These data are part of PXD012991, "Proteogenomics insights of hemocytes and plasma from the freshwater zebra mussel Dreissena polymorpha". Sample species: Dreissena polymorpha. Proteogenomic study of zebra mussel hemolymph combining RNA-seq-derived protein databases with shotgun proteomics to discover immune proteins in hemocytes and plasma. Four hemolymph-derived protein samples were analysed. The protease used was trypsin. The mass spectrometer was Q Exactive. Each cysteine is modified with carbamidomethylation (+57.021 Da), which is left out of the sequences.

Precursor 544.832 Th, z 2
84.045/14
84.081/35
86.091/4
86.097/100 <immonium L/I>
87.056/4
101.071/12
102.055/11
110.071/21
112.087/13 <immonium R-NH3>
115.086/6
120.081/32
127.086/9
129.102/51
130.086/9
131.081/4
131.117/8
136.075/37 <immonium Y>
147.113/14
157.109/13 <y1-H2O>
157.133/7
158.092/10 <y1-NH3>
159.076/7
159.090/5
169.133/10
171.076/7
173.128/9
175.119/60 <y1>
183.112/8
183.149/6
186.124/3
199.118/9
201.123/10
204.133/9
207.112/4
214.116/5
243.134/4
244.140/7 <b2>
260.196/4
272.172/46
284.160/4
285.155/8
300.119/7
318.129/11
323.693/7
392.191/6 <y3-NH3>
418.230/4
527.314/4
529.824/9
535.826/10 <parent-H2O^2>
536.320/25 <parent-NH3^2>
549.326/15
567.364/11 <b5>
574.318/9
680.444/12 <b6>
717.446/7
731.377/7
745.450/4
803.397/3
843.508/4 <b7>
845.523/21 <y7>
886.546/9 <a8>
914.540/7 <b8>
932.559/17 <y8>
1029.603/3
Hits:
1. RSPLLIYAR (99%)
Mods: none; Intensity explained: 43%; Backbone bonds with an ion: 6 of 8; Protein: Uncharacterized protein (DPMN_039097, A0A9D4RP99); Residues: 48-56; Precursor neutral mass: 1087.649 Da; Order not fixed by the main ion series: P3-L5